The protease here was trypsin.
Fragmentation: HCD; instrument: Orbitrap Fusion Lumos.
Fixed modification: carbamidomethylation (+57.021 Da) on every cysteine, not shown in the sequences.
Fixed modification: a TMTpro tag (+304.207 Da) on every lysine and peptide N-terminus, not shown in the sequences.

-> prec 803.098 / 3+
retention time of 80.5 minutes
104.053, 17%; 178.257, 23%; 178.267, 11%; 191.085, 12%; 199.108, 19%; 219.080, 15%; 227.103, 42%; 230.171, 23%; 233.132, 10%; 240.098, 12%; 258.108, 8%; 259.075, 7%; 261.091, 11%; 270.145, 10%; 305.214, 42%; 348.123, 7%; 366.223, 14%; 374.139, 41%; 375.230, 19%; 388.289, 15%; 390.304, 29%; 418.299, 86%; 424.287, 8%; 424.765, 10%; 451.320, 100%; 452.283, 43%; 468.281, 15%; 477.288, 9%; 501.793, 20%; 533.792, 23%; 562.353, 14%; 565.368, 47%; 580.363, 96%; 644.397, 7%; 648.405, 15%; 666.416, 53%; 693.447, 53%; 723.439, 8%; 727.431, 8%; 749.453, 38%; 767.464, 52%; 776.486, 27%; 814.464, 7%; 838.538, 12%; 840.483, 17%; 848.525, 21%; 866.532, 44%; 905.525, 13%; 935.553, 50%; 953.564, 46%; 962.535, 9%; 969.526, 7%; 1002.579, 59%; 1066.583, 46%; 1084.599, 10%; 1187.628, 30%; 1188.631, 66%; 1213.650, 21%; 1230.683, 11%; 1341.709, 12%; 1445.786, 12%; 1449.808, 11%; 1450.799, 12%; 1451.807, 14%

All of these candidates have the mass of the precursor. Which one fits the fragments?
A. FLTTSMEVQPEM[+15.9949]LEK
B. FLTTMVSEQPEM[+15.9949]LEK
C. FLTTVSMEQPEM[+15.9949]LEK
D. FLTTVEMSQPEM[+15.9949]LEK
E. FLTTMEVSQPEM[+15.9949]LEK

Which one? C, FLTTVSMEQPEM[+15.9949]LEK. How many b and y ions does each candidate match? 13 for A, 14 for B, 16 for C, 14 for D and 13 for E.

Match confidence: 0.99
Ion assignments: imm(M) = 104.053 | internal SM-CO = 191.085 | internal PE-CO = 199.108 | internal SM = 219.080 | internal PE = 227.103 | internal EQ-H2O = 240.098 | internal EQ = 258.108 | internal ME = 261.091 | cleaved tag = 305.214 | internal SME = 348.123 | internal PEM[+15.9949] = 374.139 | a1 = 424.287 | y1 = 451.320 | b1 = 452.283 | y6-CH4SO++ = 501.793 | y6++ = 533.792 | y2-H2O = 562.353 | b2 = 565.368 | y2 = 580.363 | b3-H2O = 648.405 | b3 = 666.416 | y3 = 693.447 | b4-H2O = 749.453 | b4 = 767.464 | y4-CH4SO = 776.486 | a5 = 838.538 | y4 = 840.483 | b5-H2O = 848.525 | b5 = 866.532 | y5-CH4SO = 905.525 | b6-H2O = 935.553 | b6 = 953.564 | y5 = 969.526 | y6-CH4SO = 1002.579 | y6 = 1066.583 | b7 = 1084.599 | b8 = 1213.650 | b9 = 1341.709